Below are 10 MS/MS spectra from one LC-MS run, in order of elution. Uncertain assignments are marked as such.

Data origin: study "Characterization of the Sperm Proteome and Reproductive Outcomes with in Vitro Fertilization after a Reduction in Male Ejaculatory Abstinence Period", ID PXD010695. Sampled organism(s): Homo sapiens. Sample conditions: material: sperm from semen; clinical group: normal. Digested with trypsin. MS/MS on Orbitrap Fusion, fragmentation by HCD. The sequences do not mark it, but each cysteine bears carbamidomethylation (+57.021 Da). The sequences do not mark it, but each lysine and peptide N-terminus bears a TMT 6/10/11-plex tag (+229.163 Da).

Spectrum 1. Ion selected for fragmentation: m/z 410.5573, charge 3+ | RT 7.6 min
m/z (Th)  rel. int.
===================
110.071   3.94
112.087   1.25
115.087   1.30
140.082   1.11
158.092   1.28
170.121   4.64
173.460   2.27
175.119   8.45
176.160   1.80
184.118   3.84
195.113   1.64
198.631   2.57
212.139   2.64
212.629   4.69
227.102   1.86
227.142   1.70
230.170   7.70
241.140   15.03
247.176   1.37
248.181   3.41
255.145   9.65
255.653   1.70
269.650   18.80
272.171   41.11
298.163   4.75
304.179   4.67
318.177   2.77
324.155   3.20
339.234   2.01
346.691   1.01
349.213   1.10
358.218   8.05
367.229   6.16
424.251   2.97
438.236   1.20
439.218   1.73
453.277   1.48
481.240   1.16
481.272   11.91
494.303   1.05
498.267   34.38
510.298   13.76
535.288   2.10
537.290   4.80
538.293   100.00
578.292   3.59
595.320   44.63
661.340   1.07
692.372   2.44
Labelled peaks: 110.071 (imm. H), 112.087 (imm. R-NH3), 158.092 (y1-NH3), 175.119 (y1), 184.118 (b1^2), 195.113 (int(PP)), 212.629 (b2^2), 227.102 (int(PE)), 230.170 (cleaved tag), 241.140 (b3^2), 255.145 (y2-NH3), 269.650 (b4^2), 272.171 (y2), 298.163 (y5^2), 318.177 (b5^2), 324.155 (int(PPE)), 339.234 (a1), 346.691 (y6^2), 367.229 (b1), 424.251 (b2), 453.277 (a3), 481.240 (y4-NH3), 481.272 (b3), 498.267 (y4), 510.298 (a4), 538.293 (b4), 578.292 (y5-NH3), 595.320 (y5), 692.372 (y6)
Peptide call: HGGGPPPEPR
Probability correct: 99%

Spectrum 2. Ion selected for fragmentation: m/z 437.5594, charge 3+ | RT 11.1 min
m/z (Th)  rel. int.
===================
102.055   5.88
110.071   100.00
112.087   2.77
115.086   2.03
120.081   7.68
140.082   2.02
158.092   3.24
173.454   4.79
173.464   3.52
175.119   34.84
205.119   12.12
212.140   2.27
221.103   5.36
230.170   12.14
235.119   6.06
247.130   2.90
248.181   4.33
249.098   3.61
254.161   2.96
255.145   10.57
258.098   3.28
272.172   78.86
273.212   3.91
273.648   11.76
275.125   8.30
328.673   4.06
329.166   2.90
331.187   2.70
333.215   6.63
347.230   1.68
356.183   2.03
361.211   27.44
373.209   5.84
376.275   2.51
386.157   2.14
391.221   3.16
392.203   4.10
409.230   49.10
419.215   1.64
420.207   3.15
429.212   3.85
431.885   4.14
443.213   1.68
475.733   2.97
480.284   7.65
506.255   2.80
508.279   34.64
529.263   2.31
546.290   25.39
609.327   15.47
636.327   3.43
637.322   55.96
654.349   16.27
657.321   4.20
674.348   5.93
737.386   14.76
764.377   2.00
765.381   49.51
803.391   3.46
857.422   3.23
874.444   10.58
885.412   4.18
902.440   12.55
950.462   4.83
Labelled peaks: 102.055 (imm. E), 110.071 (imm. H), 112.087 (imm. R-NH3), 120.081 (imm. F), 158.092 (y1-NH3), 175.119 (y1), 205.119 (y3^2), 230.170 (cleaved tag), 235.119 (int(HP)), 247.130 (int(HH-CO)), 254.161 (y2-H2O), 255.145 (y2-NH3), 272.172 (y2), 273.648 (y4^2), 275.125 (int(HH)), 329.166 (y5-NH3^2), 333.215 (a1), 361.211 (b1), 391.221 (y3-H2O), 392.203 (y3-NH3), 409.230 (y3), 431.885 (p-NH3^3), 443.213 (b5-NH3^2), 475.733 (y7^2), 480.284 (a2), 508.279 (b2), 529.263 (y4-NH3), 546.290 (y4), 609.327 (a3), 637.322 (b3), 657.321 (y5-NH3), 674.348 (y5), 737.386 (a4), 765.381 (b4), 803.391 (y6), 874.444 (a5), 885.412 (b5-NH3), 902.440 (b5), 950.462 (y7)
Peptide call: MFEQHHPR
Probability correct: 99%

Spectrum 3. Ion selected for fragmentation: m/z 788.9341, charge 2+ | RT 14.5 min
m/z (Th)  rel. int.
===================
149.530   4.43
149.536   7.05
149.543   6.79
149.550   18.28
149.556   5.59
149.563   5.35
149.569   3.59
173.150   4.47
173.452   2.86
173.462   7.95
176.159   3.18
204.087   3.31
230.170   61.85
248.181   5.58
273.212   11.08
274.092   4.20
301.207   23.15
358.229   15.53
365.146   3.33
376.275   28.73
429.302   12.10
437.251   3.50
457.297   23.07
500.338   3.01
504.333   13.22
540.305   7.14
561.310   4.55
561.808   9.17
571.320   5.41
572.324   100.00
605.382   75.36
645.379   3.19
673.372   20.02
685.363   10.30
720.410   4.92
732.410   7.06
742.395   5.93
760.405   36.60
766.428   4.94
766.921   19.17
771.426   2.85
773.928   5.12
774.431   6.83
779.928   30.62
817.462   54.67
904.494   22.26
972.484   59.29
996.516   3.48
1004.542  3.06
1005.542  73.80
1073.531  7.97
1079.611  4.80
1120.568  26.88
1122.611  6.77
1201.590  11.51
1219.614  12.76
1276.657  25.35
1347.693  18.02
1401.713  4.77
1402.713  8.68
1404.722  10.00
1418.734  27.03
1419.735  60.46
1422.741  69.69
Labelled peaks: 230.170 (cleaved tag), 273.212 (a1), 301.207 (b1), 358.229 (b2), 376.275 (y1), 429.302 (a3), 457.297 (b3), 504.333 (y2), 572.324 (b4), 605.382 (y3), 645.379 (a5), 673.372 (b5), 720.410 (y4), 732.410 (a6), 742.395 (b6-H2O), 760.405 (b6), 779.928 (p-H2O^2), 817.462 (y5), 904.494 (y6), 972.484 (b8), 1005.542 (y7), 1073.531 (b9), 1120.568 (y8), 1201.590 (b10), 1276.657 (y10)
Peptide call: AGVDTSPDTQK
Probability correct: 99%

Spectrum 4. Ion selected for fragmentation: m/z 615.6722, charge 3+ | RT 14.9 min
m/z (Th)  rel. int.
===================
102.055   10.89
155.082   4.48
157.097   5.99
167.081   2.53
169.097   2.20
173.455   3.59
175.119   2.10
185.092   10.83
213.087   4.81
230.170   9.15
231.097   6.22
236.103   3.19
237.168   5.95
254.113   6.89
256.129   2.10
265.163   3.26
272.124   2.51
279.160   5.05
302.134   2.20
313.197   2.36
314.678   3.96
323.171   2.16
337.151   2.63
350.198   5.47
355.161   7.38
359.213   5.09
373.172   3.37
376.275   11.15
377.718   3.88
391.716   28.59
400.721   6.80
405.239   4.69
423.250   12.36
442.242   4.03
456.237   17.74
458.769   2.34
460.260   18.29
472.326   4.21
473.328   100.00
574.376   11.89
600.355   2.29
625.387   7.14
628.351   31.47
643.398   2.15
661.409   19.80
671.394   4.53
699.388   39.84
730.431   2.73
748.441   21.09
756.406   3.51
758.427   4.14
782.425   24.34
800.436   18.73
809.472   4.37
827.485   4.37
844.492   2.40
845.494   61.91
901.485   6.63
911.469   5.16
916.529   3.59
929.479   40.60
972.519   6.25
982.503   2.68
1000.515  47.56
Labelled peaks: 102.055 (imm. E), 157.097 (int(PS-CO)), 167.081 (int(PS-H2O)), 169.097 (int(PA)), 185.092 (int(PS)), 213.087 (int(TE-H2O)), 230.170 (cleaved tag), 231.097 (int(TE)), 237.168 (y2^2), 254.113 (int(PSS-H2O)), 256.129 (int(APS)), 272.124 (int(PSS)), 302.134 (int(ATE)), 359.213 (b1), 373.172 (int(AATE)), 376.275 (y1), 423.250 (y6^2), 458.769 (y7^2), 460.260 (b2), 473.328 (y2), 574.376 (y3), 600.355 (a4), 628.351 (b4), 643.398 (y4-H2O), 661.409 (y4), 671.394 (a5), 699.388 (b5), 730.431 (y5-H2O), 748.441 (y5), 782.425 (b6-H2O), 800.436 (b6), 827.485 (y6-H2O), 845.494 (y6), 901.485 (a7), 911.469 (b7-H2O), 916.529 (y7), 929.479 (b7), 972.519 (a8), 982.503 (b8-H2O), 1000.515 (b8)
Peptide call: ETPAATEAPSSTPK
Probability correct: 99%

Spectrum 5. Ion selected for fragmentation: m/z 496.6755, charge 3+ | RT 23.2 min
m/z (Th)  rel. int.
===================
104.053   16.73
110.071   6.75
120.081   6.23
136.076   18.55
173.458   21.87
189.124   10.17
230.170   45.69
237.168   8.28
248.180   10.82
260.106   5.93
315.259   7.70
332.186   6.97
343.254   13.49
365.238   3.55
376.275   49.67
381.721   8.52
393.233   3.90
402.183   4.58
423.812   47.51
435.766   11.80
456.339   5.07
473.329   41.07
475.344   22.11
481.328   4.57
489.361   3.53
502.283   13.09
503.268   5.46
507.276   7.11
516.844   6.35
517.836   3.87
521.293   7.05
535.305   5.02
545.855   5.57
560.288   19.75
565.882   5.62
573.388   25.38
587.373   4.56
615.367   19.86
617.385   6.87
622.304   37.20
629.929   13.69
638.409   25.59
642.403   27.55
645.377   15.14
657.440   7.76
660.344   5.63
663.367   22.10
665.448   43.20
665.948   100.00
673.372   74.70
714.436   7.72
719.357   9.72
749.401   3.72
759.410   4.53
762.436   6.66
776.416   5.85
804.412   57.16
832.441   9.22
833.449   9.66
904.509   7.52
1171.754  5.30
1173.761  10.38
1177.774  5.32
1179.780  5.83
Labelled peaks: 230.170 (cleaved tag), 315.259 (a1), 343.254 (b1), 376.275 (y1), 423.812 (y3^2), 456.339 (b2), 481.328 (y4^2), 516.844 (y5^2), 573.388 (y6^2), 642.403 (b4)
Peptide call: LLADLKK
Probability correct: 50%
Competing matches: IIADIKK, probability 35%; LIEGKLK, probability 10%

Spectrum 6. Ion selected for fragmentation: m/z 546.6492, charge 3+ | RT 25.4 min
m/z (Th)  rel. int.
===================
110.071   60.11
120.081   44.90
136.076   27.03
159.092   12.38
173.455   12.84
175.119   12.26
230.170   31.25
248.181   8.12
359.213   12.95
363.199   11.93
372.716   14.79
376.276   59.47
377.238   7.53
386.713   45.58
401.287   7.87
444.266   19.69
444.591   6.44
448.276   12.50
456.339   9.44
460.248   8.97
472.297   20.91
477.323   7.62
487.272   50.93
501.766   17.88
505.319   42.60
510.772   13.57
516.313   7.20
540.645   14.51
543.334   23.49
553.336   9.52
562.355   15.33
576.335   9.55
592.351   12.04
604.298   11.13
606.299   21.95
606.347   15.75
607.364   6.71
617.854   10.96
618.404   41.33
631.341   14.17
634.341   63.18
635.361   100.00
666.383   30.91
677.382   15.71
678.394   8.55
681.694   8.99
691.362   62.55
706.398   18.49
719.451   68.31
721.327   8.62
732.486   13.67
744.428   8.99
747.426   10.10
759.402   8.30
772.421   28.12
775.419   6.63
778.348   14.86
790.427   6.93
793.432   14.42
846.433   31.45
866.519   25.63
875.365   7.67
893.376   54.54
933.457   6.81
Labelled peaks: 110.071 (imm. H), 120.081 (imm. F), 136.076 (imm. Y), 230.170 (cleaved tag), 359.213 (b1), 376.276 (y1), 386.713 (b4^2), 460.248 (b5^2), 472.297 (b2), 501.766 (b6-H2O^2), 505.319 (y2), 510.772 (b6^2), 540.645 (p-H2O^3), 607.364 (a3), 618.404 (y3), 635.361 (b3), 719.451 (y4), 744.428 (a4), 772.421 (b4), 866.519 (y5)
Peptide call: EIYHFTLEK
Probability correct: 99%
Likely also present: EQFLDGDGWTSR, charge 3, m/z 547.27; its peaks: 175.119 (y1), 363.199 (y3), 487.272 (b2), 606.299 (y5), 634.341 (b3), 721.327 (y6), 747.426 (b4), 778.348 (y7), 893.376 (y8)

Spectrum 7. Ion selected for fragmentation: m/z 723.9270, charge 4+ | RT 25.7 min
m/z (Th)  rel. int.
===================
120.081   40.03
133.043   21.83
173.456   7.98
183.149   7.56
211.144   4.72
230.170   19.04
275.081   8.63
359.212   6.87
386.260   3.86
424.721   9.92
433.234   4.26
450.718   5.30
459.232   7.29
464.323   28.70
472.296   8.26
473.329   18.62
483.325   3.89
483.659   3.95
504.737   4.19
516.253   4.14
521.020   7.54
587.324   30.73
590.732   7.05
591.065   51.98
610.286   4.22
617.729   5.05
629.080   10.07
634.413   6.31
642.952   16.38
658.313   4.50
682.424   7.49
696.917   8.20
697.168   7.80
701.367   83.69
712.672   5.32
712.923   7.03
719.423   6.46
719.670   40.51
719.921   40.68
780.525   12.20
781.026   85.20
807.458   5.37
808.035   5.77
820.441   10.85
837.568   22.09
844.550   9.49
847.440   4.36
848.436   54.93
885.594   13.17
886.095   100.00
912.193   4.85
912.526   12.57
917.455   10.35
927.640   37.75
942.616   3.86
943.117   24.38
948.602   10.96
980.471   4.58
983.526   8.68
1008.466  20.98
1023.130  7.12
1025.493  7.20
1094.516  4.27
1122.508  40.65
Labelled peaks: 120.081 (imm. F), 133.043 (imm. C(cam)), 183.149 (int(PI-CO)), 211.144 (int(PI)), 230.170 (cleaved tag), 275.081 (int(CN)), 359.212 (b1), 464.323 (y4^2), 472.296 (b2), 473.329 (y2), 483.325 (y6^3), 483.659 (y6^3 iso1), 521.020 (y7^3), 587.324 (b3), 591.065 (y9^3), 629.080 (y10^3), 634.413 (int(IYK)), 642.952 (y5^2), 682.424 (y11^3), 701.367 (b4), 719.423 (p-H2O^4), 719.670 (p-NH3^4), 719.921 (p-NH3^4 iso1), 781.026 (y7^2), 807.458 (b14^3), 820.441 (a5), 837.568 (y8^2), 844.550 (int(PIIYK)), 848.436 (b5), 886.095 (y9^2), 927.640 (y4), 943.117 (y10^2), 980.471 (a6), 983.526 (b12^2), 1008.466 (b6), 1023.130 (y11^2), 1094.516 (a7), 1122.508 (b7)
Peptide call: ELDNFCNPIIYKPKPK
Probability correct: 99%

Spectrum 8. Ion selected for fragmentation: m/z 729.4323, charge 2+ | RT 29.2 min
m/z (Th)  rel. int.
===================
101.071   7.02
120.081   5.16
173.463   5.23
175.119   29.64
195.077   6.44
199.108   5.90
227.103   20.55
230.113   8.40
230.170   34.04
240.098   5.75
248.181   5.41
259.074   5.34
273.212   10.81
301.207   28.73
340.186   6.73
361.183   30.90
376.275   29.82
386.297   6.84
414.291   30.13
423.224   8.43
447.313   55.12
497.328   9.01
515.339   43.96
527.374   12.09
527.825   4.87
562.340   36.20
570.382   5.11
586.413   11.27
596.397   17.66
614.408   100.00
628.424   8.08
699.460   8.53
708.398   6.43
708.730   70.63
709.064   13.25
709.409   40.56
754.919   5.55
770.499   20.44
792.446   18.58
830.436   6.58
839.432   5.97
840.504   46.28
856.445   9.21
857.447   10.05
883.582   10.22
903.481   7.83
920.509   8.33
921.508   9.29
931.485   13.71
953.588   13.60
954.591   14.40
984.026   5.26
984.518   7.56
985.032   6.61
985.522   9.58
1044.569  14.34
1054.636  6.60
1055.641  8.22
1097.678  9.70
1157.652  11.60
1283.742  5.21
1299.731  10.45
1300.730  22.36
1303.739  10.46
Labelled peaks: 175.119 (y1), 230.170 (cleaved tag), 273.212 (a1), 301.207 (b1), 361.183 (y3), 386.297 (a2), 414.291 (b2), 527.374 (b3), 628.424 (b4), 699.460 (b5), 770.499 (b6), 830.436 (y8), 883.582 (b7), 931.485 (y9), 1044.569 (y10), 1097.678 (b9), 1157.652 (y11), 1283.742 (b11)
Peptide call: AILTAAIVDADR
Probability correct: 99%

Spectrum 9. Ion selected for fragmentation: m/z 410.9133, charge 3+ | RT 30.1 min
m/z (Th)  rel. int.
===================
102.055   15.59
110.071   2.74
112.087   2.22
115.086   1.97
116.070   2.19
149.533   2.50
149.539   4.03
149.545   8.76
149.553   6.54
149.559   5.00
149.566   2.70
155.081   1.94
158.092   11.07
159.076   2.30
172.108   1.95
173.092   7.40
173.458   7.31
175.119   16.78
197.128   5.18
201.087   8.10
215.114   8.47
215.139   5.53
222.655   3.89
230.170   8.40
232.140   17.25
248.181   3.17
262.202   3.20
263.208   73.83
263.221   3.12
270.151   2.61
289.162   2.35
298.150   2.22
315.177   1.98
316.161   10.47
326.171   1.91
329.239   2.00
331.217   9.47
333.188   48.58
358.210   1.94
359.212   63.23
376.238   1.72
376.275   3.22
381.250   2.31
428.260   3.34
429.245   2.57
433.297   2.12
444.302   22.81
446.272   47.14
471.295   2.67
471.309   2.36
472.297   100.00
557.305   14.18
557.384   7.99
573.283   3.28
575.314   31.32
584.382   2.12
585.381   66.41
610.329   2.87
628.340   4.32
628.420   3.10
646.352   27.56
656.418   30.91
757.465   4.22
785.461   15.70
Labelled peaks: 102.055 (imm. E), 112.087 (imm. R-NH3), 158.092 (y1-NH3), 159.076 (int(TG)), 173.092 (int(AE-CO)), 175.119 (y1), 197.128 (int(LT-H2O)), 201.087 (int(AE)), 215.114 (y2-NH3), 215.139 (int(LT)), 230.170 (cleaved tag), 232.140 (y2), 315.177 (y3-H2O), 316.161 (y3-NH3), 331.217 (a1), 333.188 (y3), 359.212 (b1), 428.260 (y4-H2O), 429.245 (y4-NH3), 444.302 (a2), 446.272 (y4), 472.297 (b2), 557.305 (y5-H2O), 557.384 (a3), 575.314 (y5), 585.381 (b3), 628.340 (y6-H2O), 628.420 (a4), 646.352 (y6), 656.418 (b4), 757.465 (a5), 785.461 (b5)
Peptide call: EILAELTGR
Probability correct: 99%

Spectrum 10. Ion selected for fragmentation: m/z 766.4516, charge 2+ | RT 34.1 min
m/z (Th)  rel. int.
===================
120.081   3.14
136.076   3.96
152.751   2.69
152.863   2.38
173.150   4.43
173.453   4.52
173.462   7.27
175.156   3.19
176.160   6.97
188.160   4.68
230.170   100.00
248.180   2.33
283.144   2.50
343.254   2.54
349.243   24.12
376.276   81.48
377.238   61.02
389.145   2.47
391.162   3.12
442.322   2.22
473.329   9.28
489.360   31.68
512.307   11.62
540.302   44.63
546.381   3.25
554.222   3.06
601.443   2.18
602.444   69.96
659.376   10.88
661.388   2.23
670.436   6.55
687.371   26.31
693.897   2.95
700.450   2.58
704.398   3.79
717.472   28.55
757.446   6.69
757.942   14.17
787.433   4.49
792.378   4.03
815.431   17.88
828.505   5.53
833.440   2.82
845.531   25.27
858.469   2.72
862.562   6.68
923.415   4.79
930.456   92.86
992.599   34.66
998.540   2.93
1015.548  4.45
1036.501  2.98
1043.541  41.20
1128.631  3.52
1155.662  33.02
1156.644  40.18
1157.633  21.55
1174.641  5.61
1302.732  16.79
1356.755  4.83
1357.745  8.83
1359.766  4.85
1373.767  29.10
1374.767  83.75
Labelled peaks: 120.081 (imm. F), 136.076 (imm. Y), 230.170 (cleaved tag), 349.243 (a1), 376.276 (y1), 377.238 (b1), 391.162 (int(FQD)), 489.360 (y2), 512.307 (a2), 540.302 (b2), 554.222 (int(YFQD)), 602.444 (y3), 659.376 (a3), 687.371 (b3), 700.450 (y4-NH3), 717.472 (y4), 757.446 (p-H2O^2), 757.942 (p-NH3^2), 787.433 (a4), 815.431 (b4), 828.505 (y5-NH3), 845.531 (y5), 930.456 (b5), 992.599 (y6), 1015.548 (a6), 1043.541 (b6), 1155.662 (y7)
Peptide call: FYFQDLIK
Probability correct: 99%